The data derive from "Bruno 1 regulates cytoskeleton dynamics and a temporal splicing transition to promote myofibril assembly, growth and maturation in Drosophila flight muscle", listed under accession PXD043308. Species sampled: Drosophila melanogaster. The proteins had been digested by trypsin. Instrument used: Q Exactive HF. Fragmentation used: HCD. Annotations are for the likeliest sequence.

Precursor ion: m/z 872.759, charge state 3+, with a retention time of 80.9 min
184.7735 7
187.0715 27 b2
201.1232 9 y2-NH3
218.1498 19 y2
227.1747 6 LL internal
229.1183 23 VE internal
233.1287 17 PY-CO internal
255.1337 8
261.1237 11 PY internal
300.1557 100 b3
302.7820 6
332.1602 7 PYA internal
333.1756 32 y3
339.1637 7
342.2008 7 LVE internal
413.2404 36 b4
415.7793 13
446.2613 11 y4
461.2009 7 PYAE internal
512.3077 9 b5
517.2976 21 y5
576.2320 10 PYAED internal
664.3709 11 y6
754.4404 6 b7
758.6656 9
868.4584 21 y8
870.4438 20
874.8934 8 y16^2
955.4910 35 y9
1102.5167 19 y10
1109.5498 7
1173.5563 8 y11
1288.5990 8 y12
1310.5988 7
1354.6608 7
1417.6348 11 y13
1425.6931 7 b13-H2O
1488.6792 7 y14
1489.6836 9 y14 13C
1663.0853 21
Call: DALLVEINPYAEDAM[Oxidation]SGFFALDAK [0.99]
Matched intensity: 82%
Bonds covered: 18 of 23
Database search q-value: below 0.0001
Protein's organism: Drosophila melanogaster
Neutral mass: 2615.255 Da
Order not shown by the fragments: D1-A2, E6-I7, P9-Y10, G17-F18, A23-K24